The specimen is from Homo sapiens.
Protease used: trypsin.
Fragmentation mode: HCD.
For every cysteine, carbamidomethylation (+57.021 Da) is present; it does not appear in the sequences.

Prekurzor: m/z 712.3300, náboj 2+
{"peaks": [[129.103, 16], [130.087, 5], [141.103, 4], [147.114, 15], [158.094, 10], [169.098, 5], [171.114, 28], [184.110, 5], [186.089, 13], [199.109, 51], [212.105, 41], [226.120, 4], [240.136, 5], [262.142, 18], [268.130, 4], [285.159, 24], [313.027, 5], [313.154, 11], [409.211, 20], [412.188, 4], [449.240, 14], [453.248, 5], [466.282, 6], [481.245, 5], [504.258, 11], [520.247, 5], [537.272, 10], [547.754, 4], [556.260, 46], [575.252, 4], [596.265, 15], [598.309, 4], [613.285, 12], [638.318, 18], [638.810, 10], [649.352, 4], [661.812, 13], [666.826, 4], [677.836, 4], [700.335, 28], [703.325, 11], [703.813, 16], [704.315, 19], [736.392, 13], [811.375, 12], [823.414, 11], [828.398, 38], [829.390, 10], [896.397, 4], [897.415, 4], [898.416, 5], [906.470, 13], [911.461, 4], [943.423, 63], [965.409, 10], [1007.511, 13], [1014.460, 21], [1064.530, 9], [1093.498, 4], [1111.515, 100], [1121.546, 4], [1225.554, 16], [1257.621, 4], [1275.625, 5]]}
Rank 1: TPNPAN[+0.9840]QYQFDK - favoured, 80%; alternatively TPNPANQ[+0.9840]YQFDK - outside chance, 10%
Too few site-determining ions to place the modification firmly.
Source protein: THO complex subunit 5 (THOC5, Q13769) | Location: 413-424 | Measured neutral mass: 1422.645 Da
Identified fragments for the first candidate: 1111.515: y9; 943.423: y7; 199.109: b2; 556.260: y9²⁺; 212.105: internal-PN; 828.398: y6; 700.335: y5; 171.114: a2; 285.159: a3; 1014.460: y8; 409.211: y3; 262.142: y2; 129.103: y1-H2O; 1225.554: y10; 147.114: y1; 661.812: y11²⁺; 811.375: y6-NH3; 613.285: y10²⁺; 703.325: precursor-H2O²⁺; 313.154: b3; 537.272: y4; 130.087: y1-NH3; 169.098: internal-PA; 184.110: internal-PN-CO; 520.247: y4-NH3; 453.248: a5; 481.245: b5; 412.188: internal-PAN[+0.9840]Q; 1093.498: y9-H2O; 141.103: internal-PA-CO; 575.252: internal-PAN[+0.9840]QY